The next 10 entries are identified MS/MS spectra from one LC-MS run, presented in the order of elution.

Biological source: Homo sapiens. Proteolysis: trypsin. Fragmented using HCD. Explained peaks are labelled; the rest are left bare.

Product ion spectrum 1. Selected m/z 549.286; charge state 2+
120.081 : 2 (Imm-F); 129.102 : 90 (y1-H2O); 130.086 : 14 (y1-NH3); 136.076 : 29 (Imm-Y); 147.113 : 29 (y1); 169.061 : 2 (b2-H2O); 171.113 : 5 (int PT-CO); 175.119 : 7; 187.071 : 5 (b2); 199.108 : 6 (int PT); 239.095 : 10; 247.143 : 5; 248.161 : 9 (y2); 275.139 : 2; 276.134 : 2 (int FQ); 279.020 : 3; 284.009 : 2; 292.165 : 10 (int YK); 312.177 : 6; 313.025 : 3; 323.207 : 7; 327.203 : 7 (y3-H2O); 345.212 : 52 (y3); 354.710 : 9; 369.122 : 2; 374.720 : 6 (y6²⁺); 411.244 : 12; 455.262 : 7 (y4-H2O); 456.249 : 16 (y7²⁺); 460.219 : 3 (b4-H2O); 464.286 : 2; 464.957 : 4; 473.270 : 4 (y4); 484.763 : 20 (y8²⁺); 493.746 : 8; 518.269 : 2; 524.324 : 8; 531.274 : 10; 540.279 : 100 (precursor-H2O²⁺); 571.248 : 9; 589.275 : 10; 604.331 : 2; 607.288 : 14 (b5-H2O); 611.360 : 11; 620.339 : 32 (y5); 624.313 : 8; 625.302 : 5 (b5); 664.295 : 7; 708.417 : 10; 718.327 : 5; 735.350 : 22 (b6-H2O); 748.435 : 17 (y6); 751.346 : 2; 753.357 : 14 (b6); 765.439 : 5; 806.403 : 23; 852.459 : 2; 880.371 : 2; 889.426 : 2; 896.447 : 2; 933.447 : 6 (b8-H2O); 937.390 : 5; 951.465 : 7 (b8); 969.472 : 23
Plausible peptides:
- EGYKFQPTK: 99%
Molecular formula: C51H76N12O15; Bonds covered: 8 of 8; Source protein: E3 ubiquitin-protein ligase UBR4 (UBR4, Q5T4S7); Measured neutral mass: 1096.557 Da

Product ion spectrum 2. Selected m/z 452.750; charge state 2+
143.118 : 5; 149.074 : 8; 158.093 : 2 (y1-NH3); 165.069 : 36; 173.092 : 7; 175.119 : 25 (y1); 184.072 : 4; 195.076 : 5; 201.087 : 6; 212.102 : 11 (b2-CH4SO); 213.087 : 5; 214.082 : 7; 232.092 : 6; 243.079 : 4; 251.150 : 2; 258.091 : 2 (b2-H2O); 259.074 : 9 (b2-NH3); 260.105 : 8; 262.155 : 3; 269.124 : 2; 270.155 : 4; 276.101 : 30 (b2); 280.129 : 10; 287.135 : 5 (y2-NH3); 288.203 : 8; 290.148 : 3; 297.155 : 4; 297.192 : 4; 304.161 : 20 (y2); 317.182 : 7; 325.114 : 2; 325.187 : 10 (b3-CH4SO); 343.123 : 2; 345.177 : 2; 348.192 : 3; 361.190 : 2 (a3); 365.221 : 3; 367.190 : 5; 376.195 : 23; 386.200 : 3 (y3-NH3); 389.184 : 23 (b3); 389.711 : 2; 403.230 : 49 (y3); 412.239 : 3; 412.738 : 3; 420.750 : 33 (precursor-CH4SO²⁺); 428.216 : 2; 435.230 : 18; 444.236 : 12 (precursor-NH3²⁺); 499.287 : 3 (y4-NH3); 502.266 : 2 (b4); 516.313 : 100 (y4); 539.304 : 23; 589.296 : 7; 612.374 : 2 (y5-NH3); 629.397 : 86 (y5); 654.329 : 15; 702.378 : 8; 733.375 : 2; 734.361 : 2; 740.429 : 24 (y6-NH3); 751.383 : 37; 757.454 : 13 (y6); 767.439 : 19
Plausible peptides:
- M(ox)QILVER: 99%
Molecular formula: C38H69N11O12S; Bonds covered: 6 of 6; Source protein: E3 ubiquitin-protein ligase UBR4 (UBR4, Q5T4S7); Measured neutral mass: 903.485 Da

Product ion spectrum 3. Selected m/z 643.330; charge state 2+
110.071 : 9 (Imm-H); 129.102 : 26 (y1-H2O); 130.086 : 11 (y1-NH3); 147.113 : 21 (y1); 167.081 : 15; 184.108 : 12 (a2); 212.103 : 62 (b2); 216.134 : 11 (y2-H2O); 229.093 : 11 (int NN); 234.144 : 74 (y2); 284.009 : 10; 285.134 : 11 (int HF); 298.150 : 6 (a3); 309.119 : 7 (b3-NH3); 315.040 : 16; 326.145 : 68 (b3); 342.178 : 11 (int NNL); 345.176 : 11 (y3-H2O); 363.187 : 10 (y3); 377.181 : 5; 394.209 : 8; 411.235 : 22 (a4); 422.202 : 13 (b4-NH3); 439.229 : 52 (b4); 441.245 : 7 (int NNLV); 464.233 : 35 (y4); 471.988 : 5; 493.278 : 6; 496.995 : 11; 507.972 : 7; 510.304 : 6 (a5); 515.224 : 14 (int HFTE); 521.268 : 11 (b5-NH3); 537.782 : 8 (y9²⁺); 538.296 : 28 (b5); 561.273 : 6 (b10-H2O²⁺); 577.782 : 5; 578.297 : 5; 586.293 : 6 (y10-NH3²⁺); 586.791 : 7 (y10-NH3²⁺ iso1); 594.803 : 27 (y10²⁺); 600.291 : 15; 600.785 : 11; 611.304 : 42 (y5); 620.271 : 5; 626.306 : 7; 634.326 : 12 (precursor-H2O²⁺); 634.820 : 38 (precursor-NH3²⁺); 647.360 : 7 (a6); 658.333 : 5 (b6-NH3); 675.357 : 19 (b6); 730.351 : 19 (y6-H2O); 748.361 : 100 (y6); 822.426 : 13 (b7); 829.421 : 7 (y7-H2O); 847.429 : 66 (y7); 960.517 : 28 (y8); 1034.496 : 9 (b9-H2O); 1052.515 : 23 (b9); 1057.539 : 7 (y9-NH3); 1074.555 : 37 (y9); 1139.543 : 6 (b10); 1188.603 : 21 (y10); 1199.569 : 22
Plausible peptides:
- PNNLVHFTESK: 99%
Molecular formula: C57H88N16O18; Bonds covered: 10 of 10; Source protein: E3 ubiquitin-protein ligase UBR4 (UBR4, Q5T4S7); Measured neutral mass: 1284.645 Da

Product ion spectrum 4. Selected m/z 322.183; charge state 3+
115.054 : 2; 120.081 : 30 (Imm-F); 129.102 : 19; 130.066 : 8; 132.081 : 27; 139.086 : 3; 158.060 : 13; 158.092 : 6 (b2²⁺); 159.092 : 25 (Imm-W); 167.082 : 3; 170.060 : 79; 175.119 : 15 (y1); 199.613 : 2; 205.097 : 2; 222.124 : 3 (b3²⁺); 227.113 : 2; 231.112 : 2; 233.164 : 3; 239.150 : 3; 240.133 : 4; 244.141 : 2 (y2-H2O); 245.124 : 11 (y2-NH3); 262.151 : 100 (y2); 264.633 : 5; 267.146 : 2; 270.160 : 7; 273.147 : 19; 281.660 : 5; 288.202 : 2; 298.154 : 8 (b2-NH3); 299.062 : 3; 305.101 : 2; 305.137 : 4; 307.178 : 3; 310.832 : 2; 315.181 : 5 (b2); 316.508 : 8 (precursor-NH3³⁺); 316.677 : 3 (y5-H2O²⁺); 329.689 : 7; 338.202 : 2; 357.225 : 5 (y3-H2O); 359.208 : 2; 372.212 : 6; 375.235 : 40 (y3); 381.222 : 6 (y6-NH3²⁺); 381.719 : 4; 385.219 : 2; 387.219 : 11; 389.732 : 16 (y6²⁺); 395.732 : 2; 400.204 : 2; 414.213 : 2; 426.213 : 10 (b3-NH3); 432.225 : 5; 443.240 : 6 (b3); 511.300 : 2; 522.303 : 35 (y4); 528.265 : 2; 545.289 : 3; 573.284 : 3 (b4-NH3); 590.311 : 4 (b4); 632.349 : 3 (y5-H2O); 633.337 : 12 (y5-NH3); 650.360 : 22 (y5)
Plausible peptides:
- WKQFLSR: 99%
Molecular formula: C46H69N13O10; Bonds covered: 6 of 6; Source protein: E3 ubiquitin-protein ligase UBR4 (UBR4, Q5T4S7); Measured neutral mass: 963.527 Da

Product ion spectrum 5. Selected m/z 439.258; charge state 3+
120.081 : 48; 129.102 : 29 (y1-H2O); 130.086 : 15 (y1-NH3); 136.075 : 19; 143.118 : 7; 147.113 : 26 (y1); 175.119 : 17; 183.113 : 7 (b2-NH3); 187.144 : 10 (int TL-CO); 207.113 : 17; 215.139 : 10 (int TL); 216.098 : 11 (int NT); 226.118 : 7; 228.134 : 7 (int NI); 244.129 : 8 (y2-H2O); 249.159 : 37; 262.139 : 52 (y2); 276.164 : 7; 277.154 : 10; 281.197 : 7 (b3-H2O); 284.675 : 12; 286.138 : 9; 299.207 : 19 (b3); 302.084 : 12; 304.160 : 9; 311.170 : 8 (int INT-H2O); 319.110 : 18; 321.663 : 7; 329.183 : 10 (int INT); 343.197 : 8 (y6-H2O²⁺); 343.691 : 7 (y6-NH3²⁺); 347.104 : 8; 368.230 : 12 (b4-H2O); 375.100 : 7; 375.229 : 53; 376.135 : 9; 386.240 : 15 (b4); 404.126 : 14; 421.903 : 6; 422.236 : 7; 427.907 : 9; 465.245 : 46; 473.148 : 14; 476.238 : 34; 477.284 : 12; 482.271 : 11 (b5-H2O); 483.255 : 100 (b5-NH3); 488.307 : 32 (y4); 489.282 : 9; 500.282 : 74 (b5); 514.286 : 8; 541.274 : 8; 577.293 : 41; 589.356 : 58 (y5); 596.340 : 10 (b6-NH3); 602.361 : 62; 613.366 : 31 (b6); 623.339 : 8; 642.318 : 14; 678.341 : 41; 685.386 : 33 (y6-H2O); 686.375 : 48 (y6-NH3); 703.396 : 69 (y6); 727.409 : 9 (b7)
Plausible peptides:
- KAVSNINTLLDK: 99%
Molecular formula: C57H102N16O19; Bonds covered: 8 of 11; Source protein: E3 ubiquitin-protein ligase UBR4 (UBR4, Q5T4S7); Measured neutral mass: 1314.752 Da

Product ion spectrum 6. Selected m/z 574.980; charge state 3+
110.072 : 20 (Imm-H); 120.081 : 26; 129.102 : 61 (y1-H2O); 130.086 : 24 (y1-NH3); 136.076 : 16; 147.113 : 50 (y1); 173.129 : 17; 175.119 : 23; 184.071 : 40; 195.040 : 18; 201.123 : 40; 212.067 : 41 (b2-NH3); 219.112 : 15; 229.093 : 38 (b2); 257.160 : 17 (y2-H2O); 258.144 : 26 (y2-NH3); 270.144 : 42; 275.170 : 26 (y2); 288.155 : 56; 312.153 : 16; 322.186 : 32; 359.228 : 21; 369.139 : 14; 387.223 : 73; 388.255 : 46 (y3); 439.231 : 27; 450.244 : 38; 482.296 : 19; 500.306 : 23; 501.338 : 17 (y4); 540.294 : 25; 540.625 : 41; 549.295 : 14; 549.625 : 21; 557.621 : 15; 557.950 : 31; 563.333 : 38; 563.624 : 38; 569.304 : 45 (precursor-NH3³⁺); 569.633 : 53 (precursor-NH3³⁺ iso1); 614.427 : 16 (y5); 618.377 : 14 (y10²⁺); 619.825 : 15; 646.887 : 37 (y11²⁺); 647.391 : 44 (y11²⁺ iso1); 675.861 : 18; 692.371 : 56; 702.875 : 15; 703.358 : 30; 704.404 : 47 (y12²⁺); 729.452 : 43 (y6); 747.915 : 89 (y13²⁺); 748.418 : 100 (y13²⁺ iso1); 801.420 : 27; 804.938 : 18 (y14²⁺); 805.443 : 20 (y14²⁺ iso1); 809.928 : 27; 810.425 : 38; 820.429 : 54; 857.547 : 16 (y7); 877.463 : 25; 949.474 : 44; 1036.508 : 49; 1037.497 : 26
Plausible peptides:
- NNSN(deam)GHQLKDLILQK: 90%
Molecular formula: C73H123N23O25; Bonds covered: 12 of 14; Source protein: E3 ubiquitin-protein ligase UBR4 (UBR4, Q5T4S7); Measured neutral mass: 1721.918 Da

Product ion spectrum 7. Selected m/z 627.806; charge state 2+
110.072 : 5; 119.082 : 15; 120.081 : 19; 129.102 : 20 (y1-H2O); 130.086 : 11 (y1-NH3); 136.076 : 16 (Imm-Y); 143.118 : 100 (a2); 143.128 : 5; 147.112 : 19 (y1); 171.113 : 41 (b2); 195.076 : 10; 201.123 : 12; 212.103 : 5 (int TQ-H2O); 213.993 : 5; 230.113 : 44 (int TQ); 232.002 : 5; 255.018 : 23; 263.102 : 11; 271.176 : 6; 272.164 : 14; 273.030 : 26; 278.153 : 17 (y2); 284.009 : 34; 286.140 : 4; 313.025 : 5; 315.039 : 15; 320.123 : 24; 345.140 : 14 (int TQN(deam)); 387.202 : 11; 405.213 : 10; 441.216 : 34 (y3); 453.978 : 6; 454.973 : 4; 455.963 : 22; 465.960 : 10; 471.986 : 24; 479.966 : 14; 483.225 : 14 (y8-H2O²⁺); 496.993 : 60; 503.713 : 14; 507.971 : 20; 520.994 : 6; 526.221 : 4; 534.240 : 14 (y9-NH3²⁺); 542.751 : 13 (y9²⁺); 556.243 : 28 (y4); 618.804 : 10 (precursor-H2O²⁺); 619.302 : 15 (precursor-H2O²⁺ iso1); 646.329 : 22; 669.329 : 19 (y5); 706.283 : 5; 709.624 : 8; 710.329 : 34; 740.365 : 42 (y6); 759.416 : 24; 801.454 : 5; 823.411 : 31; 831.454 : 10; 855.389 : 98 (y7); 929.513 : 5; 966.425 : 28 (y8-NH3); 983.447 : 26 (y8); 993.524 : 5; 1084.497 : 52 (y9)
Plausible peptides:
- GITQN(deam)ALDYMK: 99%
Molecular formula: C54H87N13O19S; Bonds covered: 9 of 10; Source protein: E3 ubiquitin-protein ligase UBR4 (UBR4, Q5T4S7); Measured neutral mass: 1253.597 Da

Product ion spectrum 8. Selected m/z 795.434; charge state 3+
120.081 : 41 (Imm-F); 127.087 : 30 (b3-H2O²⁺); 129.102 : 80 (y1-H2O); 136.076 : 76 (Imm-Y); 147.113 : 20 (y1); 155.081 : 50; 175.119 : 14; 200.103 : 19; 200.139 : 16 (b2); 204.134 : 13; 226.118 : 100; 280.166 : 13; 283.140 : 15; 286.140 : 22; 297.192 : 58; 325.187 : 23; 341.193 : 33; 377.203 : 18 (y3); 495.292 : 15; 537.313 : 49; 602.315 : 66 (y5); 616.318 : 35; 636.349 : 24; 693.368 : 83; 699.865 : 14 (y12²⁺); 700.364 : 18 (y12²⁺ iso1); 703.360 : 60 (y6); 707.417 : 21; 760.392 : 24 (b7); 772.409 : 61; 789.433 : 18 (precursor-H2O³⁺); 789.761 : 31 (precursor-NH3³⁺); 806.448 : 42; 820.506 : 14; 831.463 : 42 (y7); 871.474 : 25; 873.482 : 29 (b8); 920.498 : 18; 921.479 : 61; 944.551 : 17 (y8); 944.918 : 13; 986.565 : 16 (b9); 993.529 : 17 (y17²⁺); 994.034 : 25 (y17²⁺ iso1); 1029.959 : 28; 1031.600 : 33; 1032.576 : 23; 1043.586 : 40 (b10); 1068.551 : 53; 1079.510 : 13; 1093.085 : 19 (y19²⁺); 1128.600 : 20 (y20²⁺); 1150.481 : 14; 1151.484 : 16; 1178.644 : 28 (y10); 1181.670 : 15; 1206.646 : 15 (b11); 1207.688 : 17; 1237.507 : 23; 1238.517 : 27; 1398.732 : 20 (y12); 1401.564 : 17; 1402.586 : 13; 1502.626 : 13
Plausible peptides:
- KAAQFVDLLGYFSLKTPQTEK: 99%
Molecular formula: C111H174N26O32; Bonds covered: 14 of 20; Source protein: E3 ubiquitin-protein ligase UBR4 (UBR4, Q5T4S7); Measured neutral mass: 2383.280 Da

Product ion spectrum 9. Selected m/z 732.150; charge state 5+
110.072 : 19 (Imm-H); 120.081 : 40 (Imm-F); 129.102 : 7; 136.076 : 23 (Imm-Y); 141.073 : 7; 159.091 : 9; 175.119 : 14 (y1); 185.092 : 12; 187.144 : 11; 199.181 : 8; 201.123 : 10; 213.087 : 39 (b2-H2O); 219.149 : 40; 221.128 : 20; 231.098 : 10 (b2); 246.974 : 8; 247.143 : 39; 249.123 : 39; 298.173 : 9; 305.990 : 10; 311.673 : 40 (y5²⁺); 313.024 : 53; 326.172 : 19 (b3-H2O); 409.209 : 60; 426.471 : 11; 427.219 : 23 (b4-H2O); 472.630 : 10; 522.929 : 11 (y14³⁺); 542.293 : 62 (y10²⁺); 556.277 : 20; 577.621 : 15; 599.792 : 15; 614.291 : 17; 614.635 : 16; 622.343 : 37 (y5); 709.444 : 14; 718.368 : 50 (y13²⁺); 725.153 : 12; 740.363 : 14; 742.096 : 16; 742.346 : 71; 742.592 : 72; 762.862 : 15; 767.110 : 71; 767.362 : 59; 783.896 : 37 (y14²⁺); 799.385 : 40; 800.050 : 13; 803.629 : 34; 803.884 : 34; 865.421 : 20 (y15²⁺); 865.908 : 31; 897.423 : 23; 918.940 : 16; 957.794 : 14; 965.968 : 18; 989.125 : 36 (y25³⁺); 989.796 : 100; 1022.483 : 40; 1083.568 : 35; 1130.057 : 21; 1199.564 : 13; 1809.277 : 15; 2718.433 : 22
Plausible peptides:
- ETLTFVFEYMHTDLAQYMSQHPGGLHPHNVR via the M+1 peak: 85%
Molecular formula: C164H239N45O47S2; Bonds covered: 8 of 30; Source protein: Cyclin-dependent kinase 15 (CDK15, Q96Q40); Measured neutral mass: 3655.714 Da (M+1 peak)

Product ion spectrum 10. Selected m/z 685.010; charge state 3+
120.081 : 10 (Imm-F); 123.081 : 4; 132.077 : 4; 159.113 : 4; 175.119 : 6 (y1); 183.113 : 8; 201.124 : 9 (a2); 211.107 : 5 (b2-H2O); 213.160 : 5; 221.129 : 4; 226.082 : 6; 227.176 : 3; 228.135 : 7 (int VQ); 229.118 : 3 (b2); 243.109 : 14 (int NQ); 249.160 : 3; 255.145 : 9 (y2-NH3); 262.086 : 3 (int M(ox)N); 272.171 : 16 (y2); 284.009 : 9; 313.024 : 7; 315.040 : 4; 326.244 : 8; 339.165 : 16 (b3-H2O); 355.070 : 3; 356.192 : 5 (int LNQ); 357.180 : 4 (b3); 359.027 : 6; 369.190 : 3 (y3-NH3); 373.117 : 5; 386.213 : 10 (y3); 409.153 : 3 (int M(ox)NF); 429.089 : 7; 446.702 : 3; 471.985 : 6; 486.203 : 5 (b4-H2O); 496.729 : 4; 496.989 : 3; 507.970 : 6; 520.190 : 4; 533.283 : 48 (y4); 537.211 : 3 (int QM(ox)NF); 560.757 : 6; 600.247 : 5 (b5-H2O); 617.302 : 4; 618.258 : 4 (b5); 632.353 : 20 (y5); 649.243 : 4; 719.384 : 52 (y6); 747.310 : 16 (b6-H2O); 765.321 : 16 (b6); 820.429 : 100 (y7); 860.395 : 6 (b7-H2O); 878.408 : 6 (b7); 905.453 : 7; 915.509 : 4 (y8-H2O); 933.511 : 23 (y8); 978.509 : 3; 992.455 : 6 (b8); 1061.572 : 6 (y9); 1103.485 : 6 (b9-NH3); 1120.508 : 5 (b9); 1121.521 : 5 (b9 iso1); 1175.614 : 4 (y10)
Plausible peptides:
- EVQM(ox)NFLNQLTSVFNPR: 99%
Molecular formula: C90H141N25O28S; Bonds covered: 14 of 16; Source protein: E3 ubiquitin-protein ligase UBR4 (UBR4, Q5T4S7); Measured neutral mass: 2052.008 Da